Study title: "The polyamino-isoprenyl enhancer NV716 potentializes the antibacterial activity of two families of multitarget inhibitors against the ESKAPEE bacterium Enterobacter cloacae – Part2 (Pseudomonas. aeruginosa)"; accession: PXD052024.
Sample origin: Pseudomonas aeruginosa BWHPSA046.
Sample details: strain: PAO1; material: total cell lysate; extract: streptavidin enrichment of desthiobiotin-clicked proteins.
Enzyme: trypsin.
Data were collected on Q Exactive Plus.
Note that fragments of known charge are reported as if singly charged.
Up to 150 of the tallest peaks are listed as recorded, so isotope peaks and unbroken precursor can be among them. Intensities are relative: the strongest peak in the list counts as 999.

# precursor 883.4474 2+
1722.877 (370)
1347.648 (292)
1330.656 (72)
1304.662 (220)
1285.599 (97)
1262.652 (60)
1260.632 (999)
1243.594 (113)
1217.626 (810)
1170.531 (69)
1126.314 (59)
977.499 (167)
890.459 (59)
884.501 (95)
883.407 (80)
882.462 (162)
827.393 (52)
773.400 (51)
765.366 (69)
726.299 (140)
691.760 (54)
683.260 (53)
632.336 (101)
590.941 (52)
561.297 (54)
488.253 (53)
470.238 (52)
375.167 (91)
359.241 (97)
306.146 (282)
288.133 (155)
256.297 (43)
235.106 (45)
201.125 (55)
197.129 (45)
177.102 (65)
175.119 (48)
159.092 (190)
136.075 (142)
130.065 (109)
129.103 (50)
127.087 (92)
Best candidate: FGTISPWSSK[Carbamyl]ASDIAR, fairly confident
Monoisotopic mass: 1764.8795 Da | Precursor error: +0.4 ppm | Explained intensity: 47% | Protein: Phosphoribosylformylglycinamidine synthase (purL, Q9HXN2) | Location: 80-95 | Protein's organism: Pseudomonas aeruginosa | Neutral mass: 1764.880 Da
Annotated peaks:
159.09: W immonium
175.12: y1
177.10: a2
201.13: int IS
288.13: b3-H2O
306.15: b3
359.24: y3
488.25: b5-H2O
561.30: y5
632.34: y6
890.46: y8
977.50: y9
1243.59: y11-NH3
1260.63: y11
1330.66: y12-NH3
1347.65: y12